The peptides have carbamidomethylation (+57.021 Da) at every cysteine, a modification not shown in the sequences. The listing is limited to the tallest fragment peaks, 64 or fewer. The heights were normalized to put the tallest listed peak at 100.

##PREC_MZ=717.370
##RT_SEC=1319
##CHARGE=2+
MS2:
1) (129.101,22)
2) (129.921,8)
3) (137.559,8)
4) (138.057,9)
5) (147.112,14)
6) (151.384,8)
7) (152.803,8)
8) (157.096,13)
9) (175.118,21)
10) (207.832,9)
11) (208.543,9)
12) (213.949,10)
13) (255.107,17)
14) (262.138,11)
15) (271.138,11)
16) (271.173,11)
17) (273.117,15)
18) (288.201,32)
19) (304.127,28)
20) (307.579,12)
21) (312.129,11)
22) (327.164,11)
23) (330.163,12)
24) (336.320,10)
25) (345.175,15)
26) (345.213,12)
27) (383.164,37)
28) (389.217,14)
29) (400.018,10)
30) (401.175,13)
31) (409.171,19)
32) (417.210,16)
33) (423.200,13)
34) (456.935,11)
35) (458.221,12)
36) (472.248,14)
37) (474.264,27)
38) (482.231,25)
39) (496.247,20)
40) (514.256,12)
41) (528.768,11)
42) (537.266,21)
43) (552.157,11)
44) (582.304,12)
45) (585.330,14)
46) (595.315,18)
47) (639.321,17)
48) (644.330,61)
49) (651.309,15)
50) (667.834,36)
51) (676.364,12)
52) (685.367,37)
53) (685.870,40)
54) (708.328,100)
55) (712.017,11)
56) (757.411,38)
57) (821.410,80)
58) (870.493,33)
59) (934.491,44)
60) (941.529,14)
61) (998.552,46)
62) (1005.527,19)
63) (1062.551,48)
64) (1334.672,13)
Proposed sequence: VGGGTGALIGNKM(ox)DK
ID confidence: 0.99
Calculated mass: 1432.7344 Da | Matched intensity: 63% | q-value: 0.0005 | Specificity: one end was not made by the enzyme
Explained peaks: 147.112 (y1); 262.138 (y2); 409.171 (y3); 537.266 (y4); 651.309 (y5); 708.328 (y6); 821.410 (y7); 934.491 (y8); 1005.527 (y9); 1062.551 (y10); 582.304 (y11 2+); 639.321 (y13 2+); 1334.672 (y14); 667.834 (y14 2+); 157.096 (b2); 271.138 (b4); 345.175 (y3-CH4SO); 644.330 (y6-CH4SO); 757.411 (y7-CH4SO); 870.493 (y8-CH4SO); 941.529 (y9-CH4SO); 998.552 (y10-CH4SO); 482.231 (b7-H2O); 595.315 (b8-H2O); 129.101 (a2); 685.367 (precursor-CH4SO 2+); 273.117 (int(GGGT)); 685.870 (precursor-CH4SO 2+ isotope)

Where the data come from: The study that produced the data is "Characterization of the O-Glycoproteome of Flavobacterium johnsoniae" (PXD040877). The origin of the sample is Flavobacterium johnsoniae UW101. Recorded for this sample: strain: UW101; material: soluble fraction; extract: SDS-PAGE gel bands, trypsin digest. The proteins were cleaved with trypsin. The experiment used Orbitrap Fusion Lumos as its mass spectrometer.